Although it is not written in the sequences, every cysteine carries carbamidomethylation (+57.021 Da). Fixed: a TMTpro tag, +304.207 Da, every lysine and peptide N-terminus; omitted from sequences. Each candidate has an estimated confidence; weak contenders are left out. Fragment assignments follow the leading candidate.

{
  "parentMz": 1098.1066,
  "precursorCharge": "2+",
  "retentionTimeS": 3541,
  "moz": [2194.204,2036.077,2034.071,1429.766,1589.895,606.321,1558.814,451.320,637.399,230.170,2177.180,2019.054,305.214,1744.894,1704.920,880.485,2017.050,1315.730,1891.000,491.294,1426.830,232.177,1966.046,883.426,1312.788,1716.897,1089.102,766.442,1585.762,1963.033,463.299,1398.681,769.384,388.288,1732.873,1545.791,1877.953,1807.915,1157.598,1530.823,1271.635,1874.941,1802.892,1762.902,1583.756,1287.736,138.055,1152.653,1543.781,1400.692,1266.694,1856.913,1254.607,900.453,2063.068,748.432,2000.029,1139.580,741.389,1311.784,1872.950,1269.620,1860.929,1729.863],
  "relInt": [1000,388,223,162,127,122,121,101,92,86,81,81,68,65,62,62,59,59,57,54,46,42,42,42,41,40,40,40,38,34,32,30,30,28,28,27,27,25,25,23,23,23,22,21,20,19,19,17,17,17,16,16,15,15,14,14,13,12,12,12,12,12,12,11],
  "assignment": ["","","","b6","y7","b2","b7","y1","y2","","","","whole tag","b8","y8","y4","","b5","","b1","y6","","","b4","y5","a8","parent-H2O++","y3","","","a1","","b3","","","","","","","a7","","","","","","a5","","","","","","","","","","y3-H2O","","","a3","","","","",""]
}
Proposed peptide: WDYNKNEWK, probability 0.99
PTMs: only the fixed ones; Elemental formula: C84[13C]21H154N18[15N]6O26; Theoretical neutral mass: 2194.1993 Da; Bonds covered: 8 of 8; Observed mass: 2194.199 Da; Residues the ladder does not order: none

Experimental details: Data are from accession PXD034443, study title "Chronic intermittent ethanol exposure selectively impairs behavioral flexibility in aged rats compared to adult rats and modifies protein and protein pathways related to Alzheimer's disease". Sample species: Rattus norvegicus. Sample conditions: material: hippocampus; time: aged (70 weeks old at start); tmt mix: ethanol gavage and water gavage rats; fraction: 12. Enzyme: trypsin. Instrument used: Q Exactive HF.